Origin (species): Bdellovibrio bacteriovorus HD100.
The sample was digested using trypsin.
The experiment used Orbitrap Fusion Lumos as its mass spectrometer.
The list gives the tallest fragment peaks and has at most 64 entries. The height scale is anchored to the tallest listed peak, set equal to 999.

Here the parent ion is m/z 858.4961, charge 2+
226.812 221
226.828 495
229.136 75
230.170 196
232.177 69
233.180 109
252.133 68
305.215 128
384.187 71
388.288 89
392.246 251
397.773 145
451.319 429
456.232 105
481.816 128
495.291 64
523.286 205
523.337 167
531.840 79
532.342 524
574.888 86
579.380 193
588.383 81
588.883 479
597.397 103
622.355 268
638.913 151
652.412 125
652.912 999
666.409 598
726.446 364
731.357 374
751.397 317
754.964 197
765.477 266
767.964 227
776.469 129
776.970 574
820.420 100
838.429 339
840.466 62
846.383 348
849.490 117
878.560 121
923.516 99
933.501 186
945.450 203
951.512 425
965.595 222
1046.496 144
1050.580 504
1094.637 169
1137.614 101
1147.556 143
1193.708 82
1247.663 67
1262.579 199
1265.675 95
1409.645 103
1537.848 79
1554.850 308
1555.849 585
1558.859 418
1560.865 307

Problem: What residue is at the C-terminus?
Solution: K (lysine).

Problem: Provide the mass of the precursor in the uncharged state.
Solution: It comes to 1714.978 Da, via (m/z − 1.00728) × 2.

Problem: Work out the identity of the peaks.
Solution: 666.409 y3 | 1050.580 b7 | 451.319 y1 | 951.512 b6 | 838.429 b5 | 751.397 b4 | 622.355 b3 | 765.477 y4 | 392.246 b1 | 965.595 y6 | 523.286 b2 | 579.380 y2 | 933.501 b6-18 | 1094.637 y7 | 305.215 tag ion | 878.560 y5 | 849.490 precursor-18(2+) | 1137.614 b8 | 820.420 b5-18 | 923.516 a6 | 1265.675 b9 | 1193.708 y8 | 1247.663 b9-18 | 495.291 a2

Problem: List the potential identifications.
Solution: (tmtpro)-SMVESLVSQK(tmtpro)
Confidence: firm, 99%
Other possibilities: none
Probably mixed in: (tmtpro)-GK(tmtpro)PATLQFTPTANSFDTTVDFQGSHR, charge 4, m/z 858.70; its peaks: 456.232 y4 | 731.357 y6 | 846.383 y7 | 945.450 y8 | 1046.496 y9 | 1262.579 y11 | 1409.645 y12